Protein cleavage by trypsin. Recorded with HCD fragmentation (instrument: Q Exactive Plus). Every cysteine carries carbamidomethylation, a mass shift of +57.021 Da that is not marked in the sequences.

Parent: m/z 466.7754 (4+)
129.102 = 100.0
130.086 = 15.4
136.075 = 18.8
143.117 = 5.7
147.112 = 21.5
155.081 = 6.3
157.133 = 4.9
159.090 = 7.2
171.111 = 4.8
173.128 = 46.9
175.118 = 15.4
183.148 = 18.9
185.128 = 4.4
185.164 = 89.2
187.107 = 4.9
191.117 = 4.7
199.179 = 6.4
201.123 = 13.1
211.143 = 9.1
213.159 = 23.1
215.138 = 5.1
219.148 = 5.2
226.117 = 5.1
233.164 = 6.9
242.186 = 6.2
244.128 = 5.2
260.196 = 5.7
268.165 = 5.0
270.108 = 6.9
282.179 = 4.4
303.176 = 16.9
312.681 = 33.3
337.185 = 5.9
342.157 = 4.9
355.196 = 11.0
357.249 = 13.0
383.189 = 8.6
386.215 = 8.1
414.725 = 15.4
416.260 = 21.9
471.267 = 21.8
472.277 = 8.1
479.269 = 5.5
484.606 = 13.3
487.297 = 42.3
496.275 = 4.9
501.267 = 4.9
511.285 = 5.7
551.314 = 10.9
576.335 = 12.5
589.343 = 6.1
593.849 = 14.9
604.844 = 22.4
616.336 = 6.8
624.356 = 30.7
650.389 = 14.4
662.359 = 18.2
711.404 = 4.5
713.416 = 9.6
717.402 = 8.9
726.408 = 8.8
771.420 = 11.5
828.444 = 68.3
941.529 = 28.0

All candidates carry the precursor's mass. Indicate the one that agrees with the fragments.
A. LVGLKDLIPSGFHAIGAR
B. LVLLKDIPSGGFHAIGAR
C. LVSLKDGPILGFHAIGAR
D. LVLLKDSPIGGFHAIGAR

Answer: C

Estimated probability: 0.99
What each peak is: 175.118 y1, 303.176 y3, 416.260 y4, 487.297 y5, 624.356 y6, 312.681 y6^2, 771.420 y7, 386.215 y7^2, 828.444 y8, 414.725 y8^2, 941.529 y9, 471.267 y9^2, 576.335 y11^2, 604.844 y12^2, 662.359 y13^2, 726.408 y14^2, 484.606 y14^3, 551.314 y16^3, 213.159 b2, 713.416 b7, 717.402 y14-H2O^2, 282.179 b3-H2O, 185.164 a2, 143.117 internal LG-CO, 155.081 internal GP, 157.133 internal AI-CO, 171.111 internal LG, 173.128 internal SL-CO, 183.148 internal PI-CO, 185.128 internal AI, 187.107 internal VS, 201.123 internal SL, 211.143 internal PI, 242.186 internal LK, 244.128 internal KD, 268.165 internal GPI, 270.108 internal DGP, 342.157 internal GFH, 383.189 internal DGPI